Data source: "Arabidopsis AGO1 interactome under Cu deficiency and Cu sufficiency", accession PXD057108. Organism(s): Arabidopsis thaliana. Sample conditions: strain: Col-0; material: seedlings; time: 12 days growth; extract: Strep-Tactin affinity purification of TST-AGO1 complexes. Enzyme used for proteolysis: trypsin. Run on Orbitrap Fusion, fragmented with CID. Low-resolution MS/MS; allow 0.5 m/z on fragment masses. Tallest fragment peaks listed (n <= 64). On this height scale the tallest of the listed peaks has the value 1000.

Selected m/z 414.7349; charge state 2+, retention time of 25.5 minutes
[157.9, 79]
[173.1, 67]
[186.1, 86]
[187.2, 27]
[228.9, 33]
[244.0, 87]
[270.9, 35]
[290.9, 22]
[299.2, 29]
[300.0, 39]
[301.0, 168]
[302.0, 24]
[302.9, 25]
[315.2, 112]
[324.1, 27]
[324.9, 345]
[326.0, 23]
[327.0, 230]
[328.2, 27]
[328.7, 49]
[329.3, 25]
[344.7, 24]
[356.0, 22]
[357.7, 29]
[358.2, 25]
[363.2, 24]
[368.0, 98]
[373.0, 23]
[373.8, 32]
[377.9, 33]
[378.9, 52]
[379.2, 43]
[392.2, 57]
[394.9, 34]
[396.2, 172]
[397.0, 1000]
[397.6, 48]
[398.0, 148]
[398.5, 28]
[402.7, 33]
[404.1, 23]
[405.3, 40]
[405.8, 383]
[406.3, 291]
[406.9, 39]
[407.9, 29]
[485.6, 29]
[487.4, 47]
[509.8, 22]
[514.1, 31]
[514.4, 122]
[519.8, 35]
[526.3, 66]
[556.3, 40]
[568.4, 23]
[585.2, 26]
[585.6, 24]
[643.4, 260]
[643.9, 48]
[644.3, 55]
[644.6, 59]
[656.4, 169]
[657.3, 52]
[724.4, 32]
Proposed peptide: NASALGAPK
Match confidence: likely
Identified fragments:
mz,ion
186.1,b2
244.0,y2
315.2,y3
405.8,precursor-H2O^2
514.4,b6
643.4,y7